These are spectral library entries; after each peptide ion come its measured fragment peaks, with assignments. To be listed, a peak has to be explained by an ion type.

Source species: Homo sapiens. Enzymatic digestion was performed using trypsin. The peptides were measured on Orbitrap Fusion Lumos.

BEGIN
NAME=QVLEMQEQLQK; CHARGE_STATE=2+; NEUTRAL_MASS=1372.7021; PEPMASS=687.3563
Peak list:
peak 129.102 / 634 y1-H2O
peak 147.112 / 471 y1
peak 200.138 / 1000 a2
peak 210.123 / 207 b2-H2O
peak 228.134 / 461 b2
peak 258.145 / 269 y2-NH3
peak 324.193 / 264 b3-NH3
peak 388.253 / 169 y3
peak 453.239 / 267 b4-NH3
peak 516.316 / 193 y4
peak 645.355 / 329 y5
peak 678.350 / 703 p-H2O²⁺
peak 773.412 / 406 y6
peak 904.455 / 673 y7
peak 968.444 / 224 b8-H2O
peak 1015.473 / 222 y8-H2O
peak 1033.506 / 574 y8
peak 1146.578 / 986 y9
END
Probability correct: 0.99

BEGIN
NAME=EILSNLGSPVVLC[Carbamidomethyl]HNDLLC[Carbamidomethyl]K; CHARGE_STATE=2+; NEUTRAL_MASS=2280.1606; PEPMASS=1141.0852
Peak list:
peak 215.139 / 201 a2
peak 243.133 / 221 b2
peak 289.134 / 95 y2-H2O
peak 307.143 / 215 y2
peak 540.270 / 135 b5-NH3
peak 557.291 / 162 b5
peak 670.384 / 144 b6
peak 734.369 / 126 y12²⁺
peak 796.413 / 106 b8-H2O
peak 899.442 / 265 y7
peak 1059.471 / 242 y8
peak 1132.078 / 184 p-H2O²⁺
peak 1172.550 / 491 y9
peak 1271.615 / 334 y10
peak 1467.744 / 1000 y12
peak 1554.807 / 253 y13
peak 1594.770 / 134 y14-NH3
peak 1611.789 / 618 y14
peak 1724.891 / 149 y15
END
Probability correct: 0.99

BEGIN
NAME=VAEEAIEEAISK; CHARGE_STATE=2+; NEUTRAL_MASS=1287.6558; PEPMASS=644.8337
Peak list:
peak 129.102 / 125 y1-H2O
peak 130.086 / 55 y1-NH3
peak 143.117 / 833 a2
peak 147.112 / 136 y1
peak 157.133 / 80 int. AI-CO
peak 171.112 / 910 b2
peak 173.092 / 161 int. AE-CO
peak 185.128 / 43 int. AI
peak 201.086 / 440 int. AE
peak 216.134 / 61 y2-H2O
peak 231.097 / 126 int. EE-CO
peak 234.144 / 452 y2
peak 241.082 / 140 int. EE-H2O
peak 243.134 / 65 int. IE
peak 259.092 / 283 int. EE
peak 272.161 / 67 a3
peak 300.155 / 355 b3
peak 312.119 / 204 int. AEE-H2O
peak 314.171 / 98 int. EAI
peak 330.129 / 599 int. AEE
peak 347.229 / 226 y3
peak 372.177 / 69 int. IEE
peak 401.166 / 253 int. AEEA
peak 411.186 / 43 b4-H2O
peak 418.266 / 312 y4
peak 429.197 / 101 b4
peak 443.213 / 287 int. EEAI
peak 472.237 / 65 a5
peak 486.255 / 64 y9-H2O²⁺
peak 500.236 / 128 b5
peak 529.295 / 51 y5-H2O
peak 547.308 / 374 y5
peak 658.341 / 155 y6-H2O
peak 676.351 / 1000 y6
peak 789.434 / 819 y7
peak 860.470 / 955 y8
peak 971.502 / 109 y9-H2O
peak 989.513 / 722 y9
peak 1100.547 / 140 y10-H2O
peak 1118.554 / 688 y10
peak 1189.590 / 417 y11
END
Probability correct: 0.99

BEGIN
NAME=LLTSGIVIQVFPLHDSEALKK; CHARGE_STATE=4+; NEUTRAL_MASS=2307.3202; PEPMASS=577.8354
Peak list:
peak 185.165 / 157 int. IV-CO
peak 199.180 / 655 a2
peak 200.139 / 174 int. QV-CO
peak 213.160 / 92 int. IV
peak 219.149 / 152 int. VF-CO
peak 227.175 / 266 b2
peak 228.098 / 204 int. TSG-H2O
peak 228.134 / 173 int. QV
peak 242.150 / 343 int. IQ
peak 246.108 / 132 int. TSG
peak 247.144 / 90 int. VF
peak 258.145 / 133 int. SGI
peak 275.208 / 207 y2
peak 341.218 / 243 int. VIQ
peak 359.193 / 193 int. LTSG
peak 375.203 / 90 int. QVF
peak 454.267 / 222 b5-H2O
peak 459.329 / 87 y4
peak 464.247 / 229 y8²⁺
peak 472.276 / 270 b5
peak 520.788 / 96 y9²⁺
peak 557.364 / 153 a6
peak 567.349 / 293 b6-H2O
peak 569.316 / 1000 y10²⁺
peak 571.344 / 279 y5-NH3
peak 585.360 / 383 b6
peak 642.850 / 731 y11²⁺
peak 656.434 / 109 a7
peak 666.417 / 350 b7-H2O
peak 675.403 / 131 y6
peak 684.427 / 324 b7
peak 692.383 / 380 y12²⁺
peak 747.407 / 236 y13-H2O²⁺
peak 747.900 / 707 y13-NH3²⁺
peak 756.412 / 269 y13²⁺
peak 756.915 / 277 y13²⁺ 13C
peak 790.429 / 242 y7
peak 812.954 / 300 y14²⁺
peak 862.490 / 128 y15²⁺
peak 862.989 / 162 y15²⁺ 13C
peak 927.485 / 366 y8
peak 1040.571 / 140 y9
peak 1137.621 / 869 y10
peak 1284.689 / 269 y11
peak 1383.748 / 123 y12
END
Probability correct: 0.99